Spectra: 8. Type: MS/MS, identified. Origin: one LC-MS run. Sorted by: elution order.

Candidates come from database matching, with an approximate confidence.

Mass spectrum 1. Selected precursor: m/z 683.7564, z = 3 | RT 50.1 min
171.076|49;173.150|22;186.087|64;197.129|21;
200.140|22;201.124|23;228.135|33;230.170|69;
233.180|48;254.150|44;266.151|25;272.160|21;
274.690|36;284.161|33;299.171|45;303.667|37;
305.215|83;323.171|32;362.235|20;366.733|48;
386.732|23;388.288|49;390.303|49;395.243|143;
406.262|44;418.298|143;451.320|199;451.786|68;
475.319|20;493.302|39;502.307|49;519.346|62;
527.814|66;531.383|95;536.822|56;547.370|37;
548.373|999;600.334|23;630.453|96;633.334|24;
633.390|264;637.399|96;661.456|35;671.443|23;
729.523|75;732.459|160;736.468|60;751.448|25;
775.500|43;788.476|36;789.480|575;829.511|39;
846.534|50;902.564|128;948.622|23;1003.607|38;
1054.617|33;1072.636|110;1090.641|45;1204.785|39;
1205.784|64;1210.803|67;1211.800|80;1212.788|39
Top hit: (+304.21)-TINVGLTSIANLPK(+304.21)
ID confidence: 0.99
Elemental formula: C80[13C]14H163N19[15N]4O26
Calculated mass: 2048.2491 Da
Matched intensity: 61%
What each peak is:
171.076|49 = ?;173.150|22 = ?;186.087|64 = internal-AN;197.129|21 = ?;
200.140|22 = internal-IN-CO;201.124|23 = internal-SI;228.135|33 = internal-IN;230.170|69 = ?;
233.180|48 = ?;254.150|44 = internal-GLT-H2O;266.151|25 = ?;272.160|21 = internal-GLT;
274.690|36 = y2^2+;284.161|33 = ?;299.171|45 = internal-IAN;303.667|37 = ?;
305.215|83 = whole tag;323.171|32 = ?;362.235|20 = ?;366.733|48 = ?;
386.732|23 = ?;388.288|49 = ?;390.303|49 = ?;395.243|143 = ?;
406.262|44 = b1;418.298|143 = ?;451.320|199 = y1;451.786|68 = ?;
475.319|20 = ?;493.302|39 = ?;502.307|49 = ?;519.346|62 = b2;
527.814|66 = ?;531.383|95 = ?;536.822|56 = ?;547.370|37 = ?;
548.373|999 = y2;600.334|23 = ?;630.453|96 = ?;633.334|24 = ?;
633.390|264 = b3;637.399|96 = ?;661.456|35 = y3;671.443|23 = ?;
729.523|75 = ?;732.459|160 = b4;736.468|60 = ?;751.448|25 = ?;
775.500|43 = y4;788.476|36 = ?;789.480|575 = b5;829.511|39 = y5-NH3;
846.534|50 = y5;902.564|128 = b6;948.622|23 = ?;1003.607|38 = b7;
1054.617|33 = ?;1072.636|110 = b8-H2O;1090.641|45 = b8;1204.785|39 = ?;
1205.784|64 = ?;1210.803|67 = ?;1211.800|80 = ?;1212.788|39 = ?

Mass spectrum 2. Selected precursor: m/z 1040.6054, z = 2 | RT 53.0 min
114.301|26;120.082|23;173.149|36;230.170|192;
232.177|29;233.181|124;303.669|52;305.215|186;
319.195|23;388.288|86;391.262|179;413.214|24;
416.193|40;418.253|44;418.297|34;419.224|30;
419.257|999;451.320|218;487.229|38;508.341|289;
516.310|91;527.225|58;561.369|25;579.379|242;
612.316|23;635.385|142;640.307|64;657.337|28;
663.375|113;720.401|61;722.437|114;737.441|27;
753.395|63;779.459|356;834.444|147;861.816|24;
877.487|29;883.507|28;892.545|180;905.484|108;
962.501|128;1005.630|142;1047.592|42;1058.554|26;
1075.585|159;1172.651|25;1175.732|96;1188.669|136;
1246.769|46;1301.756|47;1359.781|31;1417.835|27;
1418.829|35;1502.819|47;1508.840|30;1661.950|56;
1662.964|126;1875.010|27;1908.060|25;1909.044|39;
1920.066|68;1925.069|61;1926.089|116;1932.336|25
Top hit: (+304.21)-NPFGNAGLLLGE(+14.02)AGK(+304.21)
ID confidence: 0.90
Elemental formula: C82[13C]14H156N20[15N]4O26
Calculated mass: 2079.1974 Da
Matched intensity: 73%
What each peak is:
114.301|26 = ?;120.082|23 = immonium F;173.149|36 = ?;230.170|192 = ?;
232.177|29 = ?;233.181|124 = ?;303.669|52 = ?;305.215|186 = whole tag;
319.195|23 = ?;388.288|86 = ?;391.262|179 = a1;413.214|24 = ?;
416.193|40 = internal-PFGN;418.253|44 = ?;418.297|34 = ?;419.224|30 = ?;
419.257|999 = b1;451.320|218 = y1;487.229|38 = internal-PFGNA;508.341|289 = y2;
516.310|91 = b2;527.225|58 = ?;561.369|25 = y3-H2O;579.379|242 = y3;
612.316|23 = ?;635.385|142 = a3;640.307|64 = ?;657.337|28 = ?;
663.375|113 = b3;720.401|61 = b4;722.437|114 = y4;737.441|27 = ?;
753.395|63 = ?;779.459|356 = y5;834.444|147 = b5;861.816|24 = ?;
877.487|29 = a6;883.507|28 = ?;892.545|180 = y6;905.484|108 = b6;
962.501|128 = b7;1005.630|142 = y7;1047.592|42 = a8;1058.554|26 = b8-NH3;
1075.585|159 = b8;1172.651|25 = ?;1175.732|96 = y9;1188.669|136 = b9;
1246.769|46 = y10;1301.756|47 = b10;1359.781|31 = ?;1417.835|27 = y12;
1418.829|35 = y12 isotope;1502.819|47 = ?;1508.840|30 = ?;1661.950|56 = y14;
1662.964|126 = ?;1875.010|27 = ?;1908.060|25 = ?;1909.044|39 = ?;
1920.066|68 = ?;1925.069|61 = ?;1926.089|116 = ?;1932.336|25 = ?

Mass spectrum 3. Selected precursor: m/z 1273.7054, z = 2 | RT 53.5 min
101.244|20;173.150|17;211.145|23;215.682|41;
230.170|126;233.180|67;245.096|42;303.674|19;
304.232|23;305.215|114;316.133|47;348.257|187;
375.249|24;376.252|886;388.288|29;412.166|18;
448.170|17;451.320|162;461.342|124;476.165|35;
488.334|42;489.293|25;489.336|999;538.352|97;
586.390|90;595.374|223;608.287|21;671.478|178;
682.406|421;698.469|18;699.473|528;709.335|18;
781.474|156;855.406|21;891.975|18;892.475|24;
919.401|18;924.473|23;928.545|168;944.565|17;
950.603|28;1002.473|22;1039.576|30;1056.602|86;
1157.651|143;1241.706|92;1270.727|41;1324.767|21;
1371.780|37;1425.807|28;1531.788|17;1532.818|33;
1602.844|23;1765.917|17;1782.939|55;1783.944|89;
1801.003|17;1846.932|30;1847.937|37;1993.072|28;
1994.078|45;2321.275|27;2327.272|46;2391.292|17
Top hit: (+304.21)-ALPLPM(+15.99)AC(+57.02)TLTQFVSGSK(+304.21) picked at isotope +1
ID confidence: 0.99
Elemental formula: C101[13C]14H191N23[15N]4O32S2
Calculated mass: 2544.3941 Da
Matched intensity: 85%
What each peak is:
101.244|20 = ?;173.150|17 = ?;211.145|23 = internal-LP;215.682|41 = ?;
230.170|126 = ?;233.180|67 = ?;245.096|42 = internal-PM(+15.99);303.674|19 = ?;
304.232|23 = ?;305.215|114 = whole tag;316.133|47 = internal-PM(+15.99)A;348.257|187 = a1;
375.249|24 = ?;376.252|886 = b1;388.288|29 = ?;412.166|18 = ?;
448.170|17 = ?;451.320|162 = y1;461.342|124 = a2;476.165|35 = internal-PM(+15.99)AC(+57.02);
488.334|42 = ?;489.293|25 = ?;489.336|999 = b2;538.352|97 = y2;
586.390|90 = b3;595.374|223 = y3;608.287|21 = ?;671.478|178 = a4;
682.406|421 = y4;698.469|18 = ?;699.473|528 = b4;709.335|18 = ?;
781.474|156 = y5;855.406|21 = ?;891.975|18 = ?;892.475|24 = ?;
919.401|18 = ?;924.473|23 = ?;928.545|168 = y6;944.565|17 = ?;
950.603|28 = b7-CH4SO;1002.473|22 = ?;1039.576|30 = y7-NH3;1056.602|86 = y7;
1157.651|143 = y8;1241.706|92 = ?;1270.727|41 = y9;1324.767|21 = b10-CH4SO;
1371.780|37 = y10;1425.807|28 = b11-CH4SO;1531.788|17 = ?;1532.818|33 = ?;
1602.844|23 = y12;1765.917|17 = ?;1782.939|55 = y14-CH4SO;1783.944|89 = y14-CH4SO isotope;
1801.003|17 = ?;1846.932|30 = y14;1847.937|37 = y14 isotope;1993.072|28 = y16-CH4SO;
1994.078|45 = y16-CH4SO isotope;2321.275|27 = ?;2327.272|46 = ?;2391.292|17 = ?

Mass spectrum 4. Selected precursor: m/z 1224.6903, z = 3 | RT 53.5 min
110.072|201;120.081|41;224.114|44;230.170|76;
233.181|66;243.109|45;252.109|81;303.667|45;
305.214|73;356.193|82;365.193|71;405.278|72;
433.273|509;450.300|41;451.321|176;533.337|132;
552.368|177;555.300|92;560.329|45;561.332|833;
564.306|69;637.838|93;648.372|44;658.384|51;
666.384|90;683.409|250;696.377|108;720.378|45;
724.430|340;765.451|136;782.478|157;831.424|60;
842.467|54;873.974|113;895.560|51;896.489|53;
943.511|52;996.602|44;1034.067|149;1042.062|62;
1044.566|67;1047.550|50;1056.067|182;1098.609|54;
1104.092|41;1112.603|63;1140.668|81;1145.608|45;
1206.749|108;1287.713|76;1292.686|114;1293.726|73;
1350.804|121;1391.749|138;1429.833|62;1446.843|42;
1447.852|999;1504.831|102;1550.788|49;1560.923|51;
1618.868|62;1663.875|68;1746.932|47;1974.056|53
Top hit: (+304.21)-QQPPSTTTFVLNQINHLPPLGSTIVMTK(+304.21) picked at isotope +1
ID confidence: 0.99
Elemental formula: C153[13C]14H274N38[15N]4O47S
Calculated mass: 3670.0413 Da
Matched intensity: 79%
What each peak is:
110.072|201 = immonium H;120.081|41 = immonium F;224.114|44 = internal-NH-CO;230.170|76 = ?;
233.181|66 = ?;243.109|45 = internal-NQ;252.109|81 = internal-NH;303.667|45 = ?;
305.214|73 = whole tag;356.193|82 = internal-LNQ;365.193|71 = internal-INH;405.278|72 = a1;
433.273|509 = b1;450.300|41 = ?;451.321|176 = y1;533.337|132 = a2;
552.368|177 = y2;555.300|92 = ?;560.329|45 = ?;561.332|833 = b2;
564.306|69 = ?;637.838|93 = ?;648.372|44 = ?;658.384|51 = b3;
666.384|90 = y3-NH3;683.409|250 = y3;696.377|108 = ?;720.378|45 = ?;
724.430|340 = y11^2+;765.451|136 = y4-NH3;782.478|157 = y4;831.424|60 = ?;
842.467|54 = b5;873.974|113 = ?;895.560|51 = y5;896.489|53 = ?;
943.511|52 = b6;996.602|44 = y6;1034.067|149 = ?;1042.062|62 = ?;
1044.566|67 = b7;1047.550|50 = b16-NH3^2+;1056.067|182 = b16^2+;1098.609|54 = ?;
1104.092|41 = b17-NH3^2+;1112.603|63 = b17^2+;1140.668|81 = y8;1145.608|45 = b8;
1206.749|108 = ?;1287.713|76 = ?;1292.686|114 = b9;1293.726|73 = ?;
1350.804|121 = y10;1391.749|138 = b10;1429.833|62 = y11-H2O;1446.843|42 = ?;
1447.852|999 = y11;1504.831|102 = b11;1550.788|49 = ?;1560.923|51 = y12;
1618.868|62 = b12;1663.875|68 = ?;1746.932|47 = b13;1974.056|53 = b15

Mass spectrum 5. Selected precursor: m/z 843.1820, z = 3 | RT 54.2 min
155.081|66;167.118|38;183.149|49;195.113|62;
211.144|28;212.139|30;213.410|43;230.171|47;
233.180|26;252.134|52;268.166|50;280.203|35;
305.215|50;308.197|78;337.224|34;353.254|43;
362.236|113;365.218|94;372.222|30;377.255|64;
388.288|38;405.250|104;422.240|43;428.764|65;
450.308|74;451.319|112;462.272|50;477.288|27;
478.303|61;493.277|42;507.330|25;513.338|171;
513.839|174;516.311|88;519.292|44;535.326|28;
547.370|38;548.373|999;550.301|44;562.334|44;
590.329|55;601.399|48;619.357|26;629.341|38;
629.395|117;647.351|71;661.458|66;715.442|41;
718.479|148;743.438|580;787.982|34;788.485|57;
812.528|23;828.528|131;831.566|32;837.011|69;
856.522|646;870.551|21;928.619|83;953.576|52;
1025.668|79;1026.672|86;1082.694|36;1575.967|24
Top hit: (+304.21)-GPGLNLPPPIGGAGPPLGLPK(+304.21)
ID confidence: 0.99
Elemental formula: C106[13C]14H197N25[15N]4O29
Calculated mass: 2526.5183 Da
Matched intensity: 82%
What each peak is:
155.081|66 = internal-PG;167.118|38 = internal-PP-CO;183.149|49 = internal-LP-CO;195.113|62 = internal-PP;
211.144|28 = internal-LP;212.139|30 = ?;213.410|43 = ?;230.171|47 = ?;
233.180|26 = ?;252.134|52 = internal-GPP;268.166|50 = internal-PGL;280.203|35 = ?;
305.215|50 = whole tag;308.197|78 = internal-LPP;337.224|34 = ?;353.254|43 = ?;
362.236|113 = b1;365.218|94 = internal-PPIG;372.222|30 = ?;377.255|64 = ?;
388.288|38 = ?;405.250|104 = internal-LPPP;422.240|43 = internal-NLPP;428.764|65 = ?;
450.308|74 = ?;451.319|112 = y1;462.272|50 = internal-PPPIG;477.288|27 = ?;
478.303|61 = internal-PPLGL;493.277|42 = internal-PPIGGA;507.330|25 = ?;513.338|171 = y7^2+;
513.839|174 = y7^2+ isotope;516.311|88 = b3;519.292|44 = internal-PPPIGG;535.326|28 = ?;
547.370|38 = ?;548.373|999 = y2;550.301|44 = ?;562.334|44 = ?;
590.329|55 = ?;601.399|48 = a4;619.357|26 = ?;629.341|38 = ?;
629.395|117 = b4;647.351|71 = ?;661.458|66 = y3;715.442|41 = a5;
718.479|148 = y4;743.438|580 = b5;787.982|34 = y14^2+;788.485|57 = y14^2+ isotope;
812.528|23 = ?;828.528|131 = a6;831.566|32 = y5;837.011|69 = ?;
856.522|646 = b6;870.551|21 = ?;928.619|83 = y6;953.576|52 = b7;
1025.668|79 = y7;1026.672|86 = y7 isotope;1082.694|36 = y8;1575.967|24 = ?

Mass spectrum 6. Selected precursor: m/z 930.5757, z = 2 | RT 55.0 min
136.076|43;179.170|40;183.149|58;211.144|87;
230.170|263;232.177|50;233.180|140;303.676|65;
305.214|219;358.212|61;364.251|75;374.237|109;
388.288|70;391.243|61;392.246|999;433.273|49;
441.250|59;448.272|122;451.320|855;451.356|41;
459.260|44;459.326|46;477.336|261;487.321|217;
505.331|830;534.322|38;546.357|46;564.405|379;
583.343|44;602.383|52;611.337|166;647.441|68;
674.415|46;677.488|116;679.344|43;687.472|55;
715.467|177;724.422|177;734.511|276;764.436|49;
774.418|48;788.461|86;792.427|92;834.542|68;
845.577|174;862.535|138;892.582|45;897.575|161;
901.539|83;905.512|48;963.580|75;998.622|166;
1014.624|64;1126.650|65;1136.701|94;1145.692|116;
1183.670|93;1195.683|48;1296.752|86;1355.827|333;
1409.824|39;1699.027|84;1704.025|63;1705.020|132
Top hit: (+304.21)-SIPLFTYGLIK(+304.21)
ID confidence: 0.99
Elemental formula: C78[13C]14H148N14[15N]4O21
Calculated mass: 1859.1418 Da
Matched intensity: 69%
What each peak is:
136.076|43 = immonium Y;179.170|40 = ?;183.149|58 = internal-IP-CO;211.144|87 = internal-IP;
230.170|263 = ?;232.177|50 = ?;233.180|140 = ?;303.676|65 = ?;
305.214|219 = whole tag;358.212|61 = internal-PLF;364.251|75 = a1;374.237|109 = ?;
388.288|70 = ?;391.243|61 = ?;392.246|999 = b1;433.273|49 = ?;
441.250|59 = ?;448.272|122 = ?;451.320|855 = y1;451.356|41 = ?;
459.260|44 = internal-PLFT;459.326|46 = ?;477.336|261 = a2;487.321|217 = b2-H2O;
505.331|830 = b2;534.322|38 = ?;546.357|46 = ?;564.405|379 = y2;
583.343|44 = ?;602.383|52 = b3;611.337|166 = ?;647.441|68 = ?;
674.415|46 = ?;677.488|116 = y3;679.344|43 = internal-PLFTYG;687.472|55 = a4;
715.467|177 = b4;724.422|177 = ?;734.511|276 = y4;764.436|49 = ?;
774.418|48 = ?;788.461|86 = ?;792.427|92 = ?;834.542|68 = a5;
845.577|174 = ?;862.535|138 = b5;892.582|45 = ?;897.575|161 = y5;
901.539|83 = ?;905.512|48 = ?;963.580|75 = b6;998.622|166 = y6;
1014.624|64 = ?;1126.650|65 = b7;1136.701|94 = ?;1145.692|116 = y7;
1183.670|93 = b8;1195.683|48 = ?;1296.752|86 = b9;1355.827|333 = y9;
1409.824|39 = b10;1699.027|84 = ?;1704.025|63 = ?;1705.020|132 = ?

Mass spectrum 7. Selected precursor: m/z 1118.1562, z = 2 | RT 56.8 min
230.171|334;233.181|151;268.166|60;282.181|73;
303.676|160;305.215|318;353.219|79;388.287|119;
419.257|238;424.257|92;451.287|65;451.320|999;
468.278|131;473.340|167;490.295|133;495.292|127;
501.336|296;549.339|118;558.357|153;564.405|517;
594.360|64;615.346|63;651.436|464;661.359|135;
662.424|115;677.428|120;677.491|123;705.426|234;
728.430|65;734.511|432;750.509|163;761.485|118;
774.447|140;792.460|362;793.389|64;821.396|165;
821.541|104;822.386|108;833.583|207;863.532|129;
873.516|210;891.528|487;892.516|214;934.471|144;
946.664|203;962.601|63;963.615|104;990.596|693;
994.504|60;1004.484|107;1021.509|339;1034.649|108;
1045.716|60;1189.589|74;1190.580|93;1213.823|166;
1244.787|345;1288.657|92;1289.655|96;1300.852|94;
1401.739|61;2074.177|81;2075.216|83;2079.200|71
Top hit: (+304.21)-NAGNC(+57.02)LSPAVIVGLLK(+304.21) picked at isotope +1
ID confidence: 0.90
Elemental formula: C87[13C]14H174N22[15N]4O27S
Calculated mass: 2233.3114 Da
Matched intensity: 40%
What each peak is:
230.171|334 = ?;233.181|151 = ?;268.166|60 = internal-PAV;282.181|73 = ?;
303.676|160 = ?;305.215|318 = whole tag;353.219|79 = ?;388.287|119 = ?;
419.257|238 = b1;424.257|92 = ?;451.287|65 = ?;451.320|999 = y1;
468.278|131 = ?;473.340|167 = ?;490.295|133 = b2;495.292|127 = ?;
501.336|296 = ?;549.339|118 = ?;558.357|153 = ?;564.405|517 = y2;
594.360|64 = ?;615.346|63 = ?;651.436|464 = ?;661.359|135 = b4;
662.424|115 = ?;677.428|120 = ?;677.491|123 = y3;705.426|234 = ?;
728.430|65 = ?;734.511|432 = y4;750.509|163 = ?;761.485|118 = ?;
774.447|140 = ?;792.460|362 = ?;793.389|64 = ?;821.396|165 = b5;
821.541|104 = ?;822.386|108 = ?;833.583|207 = y5;863.532|129 = ?;
873.516|210 = ?;891.528|487 = ?;892.516|214 = ?;934.471|144 = b6;
946.664|203 = y6;962.601|63 = ?;963.615|104 = ?;990.596|693 = ?;
994.504|60 = ?;1004.484|107 = b7-NH3;1021.509|339 = b7;1034.649|108 = ?;
1045.716|60 = ?;1189.589|74 = b9;1190.580|93 = ?;1213.823|166 = y9;
1244.787|345 = ?;1288.657|92 = b10;1289.655|96 = b10 isotope;1300.852|94 = y10;
1401.739|61 = b11;2074.177|81 = ?;2075.216|83 = ?;2079.200|71 = ?

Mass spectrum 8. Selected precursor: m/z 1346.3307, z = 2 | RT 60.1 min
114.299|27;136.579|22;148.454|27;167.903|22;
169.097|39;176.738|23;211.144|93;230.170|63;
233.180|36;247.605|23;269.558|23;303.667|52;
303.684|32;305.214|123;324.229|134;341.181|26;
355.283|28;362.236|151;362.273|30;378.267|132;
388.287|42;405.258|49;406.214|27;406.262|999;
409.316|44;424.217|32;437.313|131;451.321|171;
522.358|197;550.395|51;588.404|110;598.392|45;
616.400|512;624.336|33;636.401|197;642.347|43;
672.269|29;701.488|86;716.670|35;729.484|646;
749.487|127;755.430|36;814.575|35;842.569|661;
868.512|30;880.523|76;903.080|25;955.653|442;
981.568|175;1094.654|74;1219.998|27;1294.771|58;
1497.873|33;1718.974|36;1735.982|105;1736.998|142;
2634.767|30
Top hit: (+304.21)-TPIIIIPAATTSLITMLNAK(+304.21) picked at isotope +1
ID confidence: 0.99
Elemental formula: C111[13C]14H218N24[15N]4O33S
Calculated mass: 2689.6313 Da
Matched intensity: 84%
What each peak is:
114.299|27 = ?;136.579|22 = ?;148.454|27 = ?;167.903|22 = ?;
169.097|39 = internal-PA;176.738|23 = ?;211.144|93 = internal-PI;230.170|63 = ?;
233.180|36 = ?;247.605|23 = ?;269.558|23 = ?;303.667|52 = ?;
303.684|32 = ?;305.214|123 = whole tag;324.229|134 = internal-PII;341.181|26 = internal-PAAT;
355.283|28 = ?;362.236|151 = ?;362.273|30 = ?;378.267|132 = a1;
388.287|42 = ?;405.258|49 = ?;406.214|27 = ?;406.262|999 = b1;
409.316|44 = ?;424.217|32 = ?;437.313|131 = internal-PIII;451.321|171 = y1;
522.358|197 = y2;550.395|51 = internal-PIIII;588.404|110 = a3;598.392|45 = b3-H2O;
616.400|512 = b3;624.336|33 = ?;636.401|197 = y3;642.347|43 = ?;
672.269|29 = ?;701.488|86 = a4;716.670|35 = ?;729.484|646 = b4;
749.487|127 = y4;755.430|36 = ?;814.575|35 = a5;842.569|661 = b5;
868.512|30 = ?;880.523|76 = y5;903.080|25 = ?;955.653|442 = b6;
981.568|175 = y6;1094.654|74 = y7;1219.998|27 = ?;1294.771|58 = y9;
1497.873|33 = ?;1718.974|36 = y14-NH3;1735.982|105 = y14;1736.998|142 = y14 isotope;
2634.767|30 = ?

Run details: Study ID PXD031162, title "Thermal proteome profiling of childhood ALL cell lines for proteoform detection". Sample: Homo sapiens. Recorded for this sample: material: cells; health: childhood B cell precursor acute lymphoblastic leukemia; extract: soluble protein after heat treatment; fraction: 56. Digestion of the proteins employed trypsin. The measurements used Q Exactive HF as the mass spectrometer and HCD for fragmentation.